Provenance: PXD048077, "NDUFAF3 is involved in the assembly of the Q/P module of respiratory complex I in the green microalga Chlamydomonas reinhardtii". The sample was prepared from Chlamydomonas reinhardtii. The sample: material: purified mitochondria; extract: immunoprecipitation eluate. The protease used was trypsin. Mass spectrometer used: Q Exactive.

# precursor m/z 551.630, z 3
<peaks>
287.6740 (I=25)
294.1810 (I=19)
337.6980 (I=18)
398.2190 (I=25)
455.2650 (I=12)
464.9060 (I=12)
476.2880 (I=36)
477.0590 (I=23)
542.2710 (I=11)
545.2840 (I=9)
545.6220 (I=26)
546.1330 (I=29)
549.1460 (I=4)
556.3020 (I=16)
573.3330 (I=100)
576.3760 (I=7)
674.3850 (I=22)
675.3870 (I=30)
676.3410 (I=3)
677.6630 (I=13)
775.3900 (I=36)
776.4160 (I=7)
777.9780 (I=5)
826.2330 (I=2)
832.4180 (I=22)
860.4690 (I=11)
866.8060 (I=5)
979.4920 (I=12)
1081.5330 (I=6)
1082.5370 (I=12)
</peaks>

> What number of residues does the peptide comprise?
Residues: 14.

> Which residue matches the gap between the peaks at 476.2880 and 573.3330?
The spacing of 97.0450 matches proline (P), whose residue mass is 97.0528.

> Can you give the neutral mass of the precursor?
In daltons, 1651.868, from (m/z − 1.00728) × 3.

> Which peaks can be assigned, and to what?
476.2880 y4; 573.3330 y5 +P; 674.3850 y6 +T; 337.6980 y6^2; 398.2190 b3 +LHF; 545.2840 b4 +F; 676.3410 b5 +M; 775.3900 b6 +V; 832.4180 b7 +G; 979.4920 b8 +F; 556.3020 y5-NH3; 860.4690 y8-H2O; 545.6220 precursor-H2O^3

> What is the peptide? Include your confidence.
#1 LHFFMVGFTPLTSR | 0.99

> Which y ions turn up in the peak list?
y4, y5 and y6.

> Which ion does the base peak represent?
The ion y5 gives the peak at m/z 573.3330; it corresponds to the last 5 residues (PLTSR), charge 1+.

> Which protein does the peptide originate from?
Tubulin beta-1/beta-2 chain (TUBB1, P04690), residues 263 to 276.

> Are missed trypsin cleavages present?
None present.